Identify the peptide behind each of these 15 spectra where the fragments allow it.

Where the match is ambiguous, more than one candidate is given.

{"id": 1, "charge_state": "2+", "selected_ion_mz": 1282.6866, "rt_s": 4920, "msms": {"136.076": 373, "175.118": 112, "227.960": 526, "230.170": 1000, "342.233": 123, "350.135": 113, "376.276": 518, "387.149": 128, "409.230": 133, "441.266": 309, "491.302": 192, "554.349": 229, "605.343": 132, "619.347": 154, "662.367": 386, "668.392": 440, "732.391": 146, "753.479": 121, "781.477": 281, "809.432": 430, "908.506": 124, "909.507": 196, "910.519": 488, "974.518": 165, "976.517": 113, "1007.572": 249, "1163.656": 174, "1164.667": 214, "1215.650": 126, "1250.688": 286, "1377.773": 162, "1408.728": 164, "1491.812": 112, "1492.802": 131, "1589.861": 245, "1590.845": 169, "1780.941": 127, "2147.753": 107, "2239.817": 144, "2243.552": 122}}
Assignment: (+229.16)-GM(+15.99)ALNLEPDNVGVVVFGNDK(+229.16) with an M+2 precursor
Confidence: highly likely
Close rivals: (+229.16)-GM(+15.99)ALNLEPDN(+0.98)VGVVVFGNDK(+229.16) with an M+1 precursor (less likely)
Monoisotopic mass: 2561.3565 Da; Explained intensity: 63%; Species: Drosophila melanogaster
Peak annotations (best match): 230.170 -> tag ion | 376.276 -> y1 | 441.266 -> b3-CH4SO | 491.302 -> y2 | 554.349 -> b4-CH4SO | 605.343 -> y3 | 662.367 -> y4 | 668.392 -> b5-CH4SO | 732.391 -> b5 | 781.477 -> b6-CH4SO | 809.432 -> y5 | 908.506 -> y6 | 909.507 -> y6 isotope | 910.519 -> b7-CH4SO | 974.518 -> b7 | 1007.572 -> y7 | 1163.656 -> y9 | 1164.667 -> y9 isotope | 1491.812 -> y12 | 1492.802 -> y12 isotope

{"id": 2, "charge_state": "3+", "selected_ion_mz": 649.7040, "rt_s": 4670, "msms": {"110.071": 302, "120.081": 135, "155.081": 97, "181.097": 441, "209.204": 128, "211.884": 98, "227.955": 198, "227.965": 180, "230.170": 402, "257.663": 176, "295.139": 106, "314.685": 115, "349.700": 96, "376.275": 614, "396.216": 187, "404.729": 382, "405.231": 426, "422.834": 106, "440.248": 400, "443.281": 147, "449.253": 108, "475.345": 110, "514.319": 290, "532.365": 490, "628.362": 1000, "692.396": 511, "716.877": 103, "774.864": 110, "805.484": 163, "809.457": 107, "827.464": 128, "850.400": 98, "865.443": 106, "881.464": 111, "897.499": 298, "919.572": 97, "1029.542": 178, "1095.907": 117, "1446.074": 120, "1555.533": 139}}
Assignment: (+229.16)-NVANPTAMLLC(+57.02)GVK(+229.16) with an M+1 precursor
Confidence: almost certain
Monoisotopic mass: 1945.0895 Da; Explained intensity: 44%; Species: Drosophila melanogaster
Peak annotations: 230.170 -> tag ion | 376.275 -> y1 | 443.281 -> b2 | 475.345 -> y2 | 514.319 -> b3 | 532.365 -> y3 | 628.362 -> b4 | 692.396 -> y4 | 805.484 -> y5 | 897.499 -> b7

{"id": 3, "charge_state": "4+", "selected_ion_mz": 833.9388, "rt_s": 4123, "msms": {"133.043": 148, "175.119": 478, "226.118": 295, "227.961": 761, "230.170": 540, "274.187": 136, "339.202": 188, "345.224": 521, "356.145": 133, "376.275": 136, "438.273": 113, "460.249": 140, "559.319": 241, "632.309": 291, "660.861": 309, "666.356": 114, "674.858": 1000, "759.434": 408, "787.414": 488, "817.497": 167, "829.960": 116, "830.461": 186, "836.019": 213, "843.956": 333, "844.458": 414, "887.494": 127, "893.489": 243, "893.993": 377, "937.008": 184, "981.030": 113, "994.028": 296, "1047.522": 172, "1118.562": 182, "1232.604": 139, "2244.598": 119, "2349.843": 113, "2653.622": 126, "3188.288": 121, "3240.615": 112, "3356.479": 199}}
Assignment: (+229.16)-EGTDSSQGK(+229.16)PQLVSNINAC(+57.02)QSIVDAVR with an M+1 precursor
Confidence: almost certain
Monoisotopic mass: 3330.7244 Da; Explained intensity: 71%; Species: Drosophila melanogaster
Peak annotations: 133.043 -> immonium C(cam) | 175.119 -> y1 | 226.118 -> internal-PQ | 230.170 -> tag ion | 274.187 -> y2 | 339.202 -> internal-PQL | 345.224 -> y3 | 438.273 -> internal-PQLV | 460.249 -> y4 | 559.319 -> y5 | 632.309 -> b4 | 674.858 -> b9 2+ | 759.434 -> y7 | 787.414 -> b11 2+ | 843.956 -> b12 2+ | 844.458 -> b12 2+ isotope | 887.494 -> y8 | 893.489 -> b13 2+ | 893.993 -> b13 2+ isotope | 937.008 -> b14 2+ | 994.028 -> b15 2+ | 1047.522 -> y9 | 1118.562 -> y10 | 1232.604 -> y11

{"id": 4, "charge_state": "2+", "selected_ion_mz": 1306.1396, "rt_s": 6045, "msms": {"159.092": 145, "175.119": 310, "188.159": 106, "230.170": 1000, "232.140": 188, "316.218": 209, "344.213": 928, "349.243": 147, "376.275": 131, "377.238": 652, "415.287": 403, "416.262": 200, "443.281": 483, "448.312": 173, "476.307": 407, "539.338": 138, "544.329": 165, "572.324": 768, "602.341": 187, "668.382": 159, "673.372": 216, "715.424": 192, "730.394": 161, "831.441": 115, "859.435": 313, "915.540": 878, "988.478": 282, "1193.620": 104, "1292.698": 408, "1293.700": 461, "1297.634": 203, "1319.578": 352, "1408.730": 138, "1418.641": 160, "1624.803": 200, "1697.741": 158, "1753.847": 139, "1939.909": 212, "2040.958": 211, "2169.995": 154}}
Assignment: no peptide assigned

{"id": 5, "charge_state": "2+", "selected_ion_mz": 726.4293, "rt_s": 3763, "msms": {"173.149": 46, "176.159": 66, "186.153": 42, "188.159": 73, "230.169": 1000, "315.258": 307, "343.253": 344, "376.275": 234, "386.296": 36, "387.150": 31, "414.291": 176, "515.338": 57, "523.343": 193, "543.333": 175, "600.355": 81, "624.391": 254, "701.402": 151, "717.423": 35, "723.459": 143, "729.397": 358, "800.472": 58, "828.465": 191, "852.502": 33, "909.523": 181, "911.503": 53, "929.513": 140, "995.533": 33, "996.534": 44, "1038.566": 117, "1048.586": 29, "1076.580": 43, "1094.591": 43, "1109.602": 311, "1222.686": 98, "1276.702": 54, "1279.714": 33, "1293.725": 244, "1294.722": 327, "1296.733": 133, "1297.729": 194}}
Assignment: (+229.16)-IAEGEVTFK(+229.16)
Confidence: almost certain
Monoisotopic mass: 1450.8437 Da; Explained intensity: 77%; Species: Drosophila melanogaster
Peak annotations: 230.169 -> tag ion | 315.258 -> a1 | 343.253 -> b1 | 376.275 -> y1 | 386.296 -> a2 | 387.150 -> internal-AEGE | 414.291 -> b2 | 515.338 -> a3 | 523.343 -> y2 | 543.333 -> b3 | 600.355 -> b4 | 624.391 -> y3 | 701.402 -> a5 | 717.423 -> precursor-H2O 2+ | 723.459 -> y4 | 729.397 -> b5 | 800.472 -> a6 | 828.465 -> b6 | 852.502 -> y5 | 909.523 -> y6 | 911.503 -> b7-H2O | 929.513 -> b7 | 1038.566 -> y7 | 1048.586 -> a8 | 1076.580 -> b8 | 1109.602 -> y8

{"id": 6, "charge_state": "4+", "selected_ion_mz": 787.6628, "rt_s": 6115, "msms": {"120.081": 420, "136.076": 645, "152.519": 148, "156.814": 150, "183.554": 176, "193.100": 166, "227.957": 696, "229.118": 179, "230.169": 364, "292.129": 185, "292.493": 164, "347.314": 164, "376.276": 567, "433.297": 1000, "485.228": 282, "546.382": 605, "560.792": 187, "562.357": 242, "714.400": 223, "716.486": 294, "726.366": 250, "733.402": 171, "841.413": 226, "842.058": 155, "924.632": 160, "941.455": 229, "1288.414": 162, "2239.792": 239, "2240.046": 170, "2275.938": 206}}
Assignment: (+229.16)-GEFYNEASNMQLAIAEAYQAGLIGK(+229.16) with an M+1 precursor
Confidence: about even
Peak annotations: 120.081 -> immonium F | 136.076 -> immonium Y | 230.169 -> tag ion | 292.129 -> internal-YQ | 376.276 -> y1 | 433.297 -> y2 | 546.382 -> y3 | 716.486 -> y5 | 726.366 -> b4

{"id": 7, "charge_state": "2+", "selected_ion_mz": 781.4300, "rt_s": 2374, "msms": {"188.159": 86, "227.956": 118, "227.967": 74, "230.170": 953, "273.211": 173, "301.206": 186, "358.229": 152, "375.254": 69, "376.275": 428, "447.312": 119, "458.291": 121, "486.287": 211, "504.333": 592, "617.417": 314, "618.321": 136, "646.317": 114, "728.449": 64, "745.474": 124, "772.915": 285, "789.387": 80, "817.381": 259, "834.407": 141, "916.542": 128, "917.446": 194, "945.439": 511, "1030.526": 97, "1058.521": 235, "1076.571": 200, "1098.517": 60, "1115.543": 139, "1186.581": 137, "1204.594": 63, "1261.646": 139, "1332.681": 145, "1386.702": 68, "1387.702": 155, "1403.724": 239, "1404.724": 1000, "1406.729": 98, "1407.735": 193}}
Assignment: (+229.16)-AGQC(+57.02)GNQIGAK(+229.16)
Confidence: almost certain
Monoisotopic mass: 1560.8448 Da; Explained intensity: 72%
Peak annotations: 230.170 -> tag ion | 273.211 -> a1 | 301.206 -> b1 | 358.229 -> b2 | 376.275 -> y1 | 447.312 -> y2 | 458.291 -> a3 | 486.287 -> b3 | 504.333 -> y3 | 617.417 -> y4 | 618.321 -> a4 | 646.317 -> b4 | 728.449 -> y5-NH3 | 745.474 -> y5 | 772.915 -> precursor-NH3 2+ | 789.387 -> a6 | 817.381 -> b6 | 916.542 -> y7 | 917.446 -> a7 | 945.439 -> b7 | 1030.526 -> a8 | 1058.521 -> b8 | 1076.571 -> y8 | 1098.517 -> b9-NH3 | 1115.543 -> b9 | 1186.581 -> b10 | 1261.646 -> y10

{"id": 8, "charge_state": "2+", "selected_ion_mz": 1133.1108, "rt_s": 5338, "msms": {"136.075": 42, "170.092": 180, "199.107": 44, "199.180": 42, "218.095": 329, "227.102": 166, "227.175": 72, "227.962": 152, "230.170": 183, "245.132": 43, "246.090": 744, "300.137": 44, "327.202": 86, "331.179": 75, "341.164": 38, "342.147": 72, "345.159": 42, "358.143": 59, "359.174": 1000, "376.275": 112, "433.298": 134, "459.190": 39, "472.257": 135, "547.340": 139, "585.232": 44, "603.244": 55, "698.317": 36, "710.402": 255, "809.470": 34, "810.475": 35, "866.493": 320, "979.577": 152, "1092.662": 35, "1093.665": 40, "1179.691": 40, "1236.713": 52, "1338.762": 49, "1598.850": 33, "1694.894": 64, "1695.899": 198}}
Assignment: NMIIVPEMTGSIIGVYNGK(+229.16)
Confidence: almost certain
Monoisotopic mass: 2264.2112 Da; Explained intensity: 84%; Species: Drosophila melanogaster
Peak annotations: 136.075 -> immonium Y | 199.107 -> internal-PE-CO | 199.180 -> internal-II-CO | 218.095 -> a2 | 227.102 -> internal-PE | 227.175 -> internal-II | 230.170 -> tag ion | 245.132 -> internal-MI | 246.090 -> b2 | 331.179 -> a3 | 341.164 -> b3-H2O | 342.147 -> b3-NH3 | 358.143 -> internal-PEM | 359.174 -> b3 | 376.275 -> y1 | 433.298 -> y2 | 459.190 -> internal-PEMT | 472.257 -> b4 | 547.340 -> y3 | 603.244 -> internal-PEMTGS | 710.402 -> y4 | 809.470 -> y5 | 810.475 -> y5 isotope | 866.493 -> y6 | 979.577 -> y7 | 1092.662 -> y8 | 1093.665 -> y8 isotope | 1179.691 -> y9 | 1236.713 -> y10 | 1694.894 -> y14

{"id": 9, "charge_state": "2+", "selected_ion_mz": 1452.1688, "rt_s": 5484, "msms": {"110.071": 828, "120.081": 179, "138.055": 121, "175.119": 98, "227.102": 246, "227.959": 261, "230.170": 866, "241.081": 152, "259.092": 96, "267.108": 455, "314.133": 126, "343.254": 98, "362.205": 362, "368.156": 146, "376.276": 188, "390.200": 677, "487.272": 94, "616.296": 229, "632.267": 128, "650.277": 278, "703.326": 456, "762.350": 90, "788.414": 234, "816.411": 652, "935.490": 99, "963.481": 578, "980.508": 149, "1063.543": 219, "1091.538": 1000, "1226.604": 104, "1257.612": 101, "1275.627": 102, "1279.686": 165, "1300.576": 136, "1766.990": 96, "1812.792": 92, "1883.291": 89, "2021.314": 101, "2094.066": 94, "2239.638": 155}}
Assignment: (+229.16)-C(+57.02)PESLFQPSFLGMEAC(+57.02)GIHETTY
Confidence: highly likely
Monoisotopic mass: 2902.3179 Da; Explained intensity: 78%; Species: Drosophila melanogaster
Peak annotations: 110.071 -> immonium H | 120.081 -> immonium F | 227.102 -> internal-PE | 230.170 -> tag ion | 267.108 -> internal-HE | 314.133 -> internal-PES | 362.205 -> a1 | 368.156 -> internal-HET | 390.200 -> b1 | 616.296 -> b3 | 632.267 -> y5-H2O | 650.277 -> y5 | 703.326 -> b4 | 788.414 -> a5 | 816.411 -> b5 | 935.490 -> a6 | 963.481 -> b6 | 1063.543 -> a7 | 1091.538 -> b7 | 1257.612 -> b9-H2O | 1275.627 -> b9 | 1812.792 -> y16

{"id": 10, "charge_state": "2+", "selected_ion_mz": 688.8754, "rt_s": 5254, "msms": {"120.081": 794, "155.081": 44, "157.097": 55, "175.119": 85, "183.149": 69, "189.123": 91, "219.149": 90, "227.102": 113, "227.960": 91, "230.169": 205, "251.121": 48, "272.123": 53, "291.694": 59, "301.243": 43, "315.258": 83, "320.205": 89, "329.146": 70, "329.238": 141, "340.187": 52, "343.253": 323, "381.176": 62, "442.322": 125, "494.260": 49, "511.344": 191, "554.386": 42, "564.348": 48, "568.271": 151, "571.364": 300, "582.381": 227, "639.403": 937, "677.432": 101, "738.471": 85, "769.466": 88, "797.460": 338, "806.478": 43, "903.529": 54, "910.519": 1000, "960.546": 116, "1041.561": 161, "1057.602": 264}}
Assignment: (+229.16)-LPAAGVGDMFVA
Confidence: almost certain
Monoisotopic mass: 1375.7373 Da; Explained intensity: 62%; Species: Drosophila melanogaster
Peak annotations: 120.081 -> immonium F | 157.097 -> internal-GV | 189.123 -> y2 | 230.169 -> tag ion | 272.123 -> internal-VGD | 315.258 -> a1 | 329.146 -> internal-GVGD | 343.253 -> b1 | 511.344 -> b3 | 554.386 -> a4 | 582.381 -> b4 | 639.403 -> b5 | 738.471 -> b6 | 910.519 -> b8 | 1041.561 -> b9

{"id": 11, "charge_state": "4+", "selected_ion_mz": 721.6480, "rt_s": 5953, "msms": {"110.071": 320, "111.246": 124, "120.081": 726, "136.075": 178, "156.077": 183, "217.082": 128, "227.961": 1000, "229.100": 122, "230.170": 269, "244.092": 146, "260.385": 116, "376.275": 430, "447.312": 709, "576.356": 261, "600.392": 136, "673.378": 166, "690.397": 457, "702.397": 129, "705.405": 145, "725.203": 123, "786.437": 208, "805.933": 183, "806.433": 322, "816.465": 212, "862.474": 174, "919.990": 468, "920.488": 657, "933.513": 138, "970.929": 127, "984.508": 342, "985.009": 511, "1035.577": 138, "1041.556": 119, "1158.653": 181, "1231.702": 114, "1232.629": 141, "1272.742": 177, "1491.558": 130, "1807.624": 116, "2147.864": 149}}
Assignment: K(+229.16)LESELQTLHSDLDELLNEAK(+229.16)
Confidence: more likely than not
Close rivals: (+229.16)-KLESELQTLHSDLDELLNEAK(+229.16) (less likely)
Peak annotations (best match): 110.071 -> immonium H | 230.170 -> tag ion | 376.275 -> y1 | 447.312 -> y2 | 576.356 -> y3 | 600.392 -> b3 | 690.397 -> y4 | 805.933 -> b12 2+ | 806.433 -> b12 2+ isotope | 816.465 -> b5 | 862.474 -> b13 2+ | 919.990 -> b14 2+ | 920.488 -> b14 2+ isotope | 984.508 -> b15 2+ | 985.009 -> b15 2+ isotope | 1158.653 -> b8

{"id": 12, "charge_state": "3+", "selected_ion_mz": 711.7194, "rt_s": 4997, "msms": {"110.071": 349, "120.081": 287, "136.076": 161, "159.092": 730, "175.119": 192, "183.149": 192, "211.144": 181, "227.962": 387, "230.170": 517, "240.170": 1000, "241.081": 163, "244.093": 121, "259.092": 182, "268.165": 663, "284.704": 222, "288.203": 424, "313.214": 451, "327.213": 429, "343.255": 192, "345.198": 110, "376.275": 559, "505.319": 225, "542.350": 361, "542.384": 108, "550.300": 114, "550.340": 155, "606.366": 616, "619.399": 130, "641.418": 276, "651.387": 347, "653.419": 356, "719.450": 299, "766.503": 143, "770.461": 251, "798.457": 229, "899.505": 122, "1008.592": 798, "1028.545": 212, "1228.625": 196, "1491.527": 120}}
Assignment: (+229.16)-LAQVEEEEAWITEK(+229.16)
Confidence: almost certain
Monoisotopic mass: 2132.1407 Da; Explained intensity: 36%; Species: Drosophila melanogaster
Peak annotations: 159.092 -> immonium W | 230.170 -> tag ion | 343.255 -> b1 | 376.275 -> y1 | 505.319 -> y2 | 542.350 -> b3 | 606.366 -> y3 | 641.418 -> b4 | 719.450 -> y4 | 770.461 -> b5 | 899.505 -> b6 | 1028.545 -> b7 | 1228.625 -> b9

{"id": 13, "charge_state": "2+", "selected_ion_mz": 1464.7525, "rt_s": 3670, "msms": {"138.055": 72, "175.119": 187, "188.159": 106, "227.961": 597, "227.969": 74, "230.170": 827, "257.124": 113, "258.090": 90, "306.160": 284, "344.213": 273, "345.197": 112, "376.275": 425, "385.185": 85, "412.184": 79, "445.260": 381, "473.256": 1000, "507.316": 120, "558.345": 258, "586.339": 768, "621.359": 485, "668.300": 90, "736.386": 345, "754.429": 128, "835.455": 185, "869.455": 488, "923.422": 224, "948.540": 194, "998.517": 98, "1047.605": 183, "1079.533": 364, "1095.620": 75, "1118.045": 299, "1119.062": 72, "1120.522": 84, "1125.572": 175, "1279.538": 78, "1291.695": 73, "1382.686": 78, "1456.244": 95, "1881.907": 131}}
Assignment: (+229.16)-NELPADQQQQQQQDVLVDNMK(+229.16) with an M+1 precursor
Confidence: highly likely
Monoisotopic mass: 2926.4860 Da; Explained intensity: 67%; Species: Drosophila melanogaster
Peak annotations: 230.170 -> tag ion | 257.124 -> internal-QQ | 344.213 -> b1 | 376.275 -> y1 | 385.185 -> internal-QQQ | 412.184 -> internal-PADQ | 445.260 -> a2 | 473.256 -> b2 | 507.316 -> y2 | 558.345 -> a3 | 586.339 -> b3 | 621.359 -> y3 | 668.300 -> internal-PADQQQ | 736.386 -> y4 | 754.429 -> b5 | 835.455 -> y5 | 869.455 -> b6 | 948.540 -> y6 | 1047.605 -> y7 | 1125.572 -> b8

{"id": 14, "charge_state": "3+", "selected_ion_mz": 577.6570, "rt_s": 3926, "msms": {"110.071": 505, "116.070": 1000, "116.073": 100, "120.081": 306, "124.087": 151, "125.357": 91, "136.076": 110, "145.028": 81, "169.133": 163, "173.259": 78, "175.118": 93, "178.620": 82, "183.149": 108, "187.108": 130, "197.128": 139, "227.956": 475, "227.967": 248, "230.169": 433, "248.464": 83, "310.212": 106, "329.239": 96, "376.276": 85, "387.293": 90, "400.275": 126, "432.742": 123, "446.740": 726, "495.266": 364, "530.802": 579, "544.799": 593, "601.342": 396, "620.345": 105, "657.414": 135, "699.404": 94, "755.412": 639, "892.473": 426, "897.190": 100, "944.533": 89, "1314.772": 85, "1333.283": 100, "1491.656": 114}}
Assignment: (+229.16)-VAPEEHPVLLTEAP
Confidence: almost certain
Monoisotopic mass: 1729.9453 Da; Explained intensity: 63%
Peak annotations: 110.071 -> immonium H | 116.070 -> y1 | 169.133 -> internal-PV-CO | 187.108 -> y2 | 197.128 -> internal-PV | 230.169 -> tag ion | 310.212 -> internal-PVL | 329.239 -> b1 | 400.275 -> b2 | 446.740 -> b6 2+ | 495.266 -> b7 2+ | 544.799 -> b8 2+ | 601.342 -> b9 2+ | 699.404 -> b11-H2O 2+ | 755.412 -> b5 | 892.473 -> b6 | 1314.772 -> b10

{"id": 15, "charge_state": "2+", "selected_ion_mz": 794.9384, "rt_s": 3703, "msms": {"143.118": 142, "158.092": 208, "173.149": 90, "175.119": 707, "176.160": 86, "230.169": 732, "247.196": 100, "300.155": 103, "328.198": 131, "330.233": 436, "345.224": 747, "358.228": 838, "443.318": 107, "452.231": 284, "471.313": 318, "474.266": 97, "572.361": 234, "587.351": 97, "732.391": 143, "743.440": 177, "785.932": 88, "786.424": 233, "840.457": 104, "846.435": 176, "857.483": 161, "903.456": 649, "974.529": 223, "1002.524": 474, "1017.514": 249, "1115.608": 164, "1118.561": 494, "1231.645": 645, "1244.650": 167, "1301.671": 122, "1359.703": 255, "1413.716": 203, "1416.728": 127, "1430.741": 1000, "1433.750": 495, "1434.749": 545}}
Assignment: (+229.16)-QLTC(+57.02)NGVLEGIR
Confidence: almost certain
Monoisotopic mass: 1587.8606 Da; Explained intensity: 73%
Peak annotations: 158.092 -> y1-NH3 | 175.119 -> y1 | 230.169 -> tag ion | 300.155 -> internal-LEG | 328.198 -> y3-NH3 | 330.233 -> a1 | 345.224 -> y3 | 358.228 -> b1 | 443.318 -> a2 | 471.313 -> b2 | 474.266 -> y4 | 572.361 -> b3 | 587.351 -> y5 | 732.391 -> b4 | 743.440 -> y7 | 785.932 -> precursor-H2O 2+ | 786.424 -> precursor-NH3 2+ | 840.457 -> y8-NH3 | 846.435 -> b5 | 857.483 -> y8 | 903.456 -> b6 | 974.529 -> a7 | 1002.524 -> b7 | 1017.514 -> y9 | 1115.608 -> b8 | 1118.561 -> y10 | 1231.645 -> y11 | 1244.650 -> b9 | 1301.671 -> b10

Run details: The sample was prepared from Drosophila melanogaster. Protein cleavage by trypsin. Acquisition details: instrument Orbitrap Fusion, fragmentation HCD.